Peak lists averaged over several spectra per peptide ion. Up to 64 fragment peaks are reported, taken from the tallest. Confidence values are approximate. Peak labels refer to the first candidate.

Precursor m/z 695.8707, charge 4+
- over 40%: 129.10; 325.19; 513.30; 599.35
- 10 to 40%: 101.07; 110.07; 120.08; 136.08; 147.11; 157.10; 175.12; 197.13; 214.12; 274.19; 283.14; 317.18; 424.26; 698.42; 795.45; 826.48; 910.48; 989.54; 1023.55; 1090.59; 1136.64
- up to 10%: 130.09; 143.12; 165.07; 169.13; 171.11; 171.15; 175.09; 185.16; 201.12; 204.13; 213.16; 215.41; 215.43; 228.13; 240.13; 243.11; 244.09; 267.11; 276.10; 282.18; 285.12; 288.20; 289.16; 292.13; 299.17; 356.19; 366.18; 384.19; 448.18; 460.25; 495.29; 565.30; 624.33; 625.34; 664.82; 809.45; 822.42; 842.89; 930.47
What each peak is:
y1 +R 175.12
y2 +L 288.20
y5 +AHE 625.34
y7 +GI 795.45
y8 +D 910.48
y9 +I 1023.55
y10 +L 1136.64
b2 +QM[Oxidation] 276.10
b17+++ 624.33
b3-CH4SO 283.14
a1 101.07
imm H 110.07
Ranked matches:
1) QM[Oxidation]ADN[Deamidated]IN[Deamidated]ALIASKKQLIDGIAHELR	0.90
Modified residues: oxidation on M2, deamidation on N5 and deamidation on N7
Elemental formula: C119H202N34O40S
Monoisotopic mass: 2779.4538 Da
Taxon: Escherichia coli
Stretches of unproven order: Q1-M2, A3-Q15, G19-I20, A21-E23

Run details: Sample species: Escherichia coli. Precursor fragmentation: HCD.